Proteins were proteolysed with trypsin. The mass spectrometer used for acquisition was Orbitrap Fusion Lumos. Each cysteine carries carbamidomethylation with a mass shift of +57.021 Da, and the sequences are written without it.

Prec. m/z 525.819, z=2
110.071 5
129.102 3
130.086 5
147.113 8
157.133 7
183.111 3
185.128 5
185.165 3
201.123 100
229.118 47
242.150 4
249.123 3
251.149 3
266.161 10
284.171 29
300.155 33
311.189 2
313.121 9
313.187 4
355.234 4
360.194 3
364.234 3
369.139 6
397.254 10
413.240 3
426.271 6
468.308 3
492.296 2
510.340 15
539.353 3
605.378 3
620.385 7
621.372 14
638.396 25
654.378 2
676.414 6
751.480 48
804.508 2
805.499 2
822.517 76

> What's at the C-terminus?
It is lysine (K).

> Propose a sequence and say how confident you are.
DLALQLLHK
Est. probability: 0.99
Not ruled out: none

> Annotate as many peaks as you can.
a2 201.123
y7 822.517
y6 751.480
b2 229.118
b3 300.155
y2 284.171
y5 638.396
y4 510.340
y5-17 621.372
y3 397.254
y2-18 266.161
y1 147.113
internal-LA-28 157.133
internal-LALQ 426.271
Imm-H 110.071
internal-LA 185.128
y1-17 130.086
internal-LQ 242.150
internal-ALQ 313.187
internal-LQL 355.234
b4 413.240
internal-LH 251.149
y1-18 129.102
y8(2+) 468.308
internal-LLH 364.234
y5-17(2+) 311.189
b6 654.378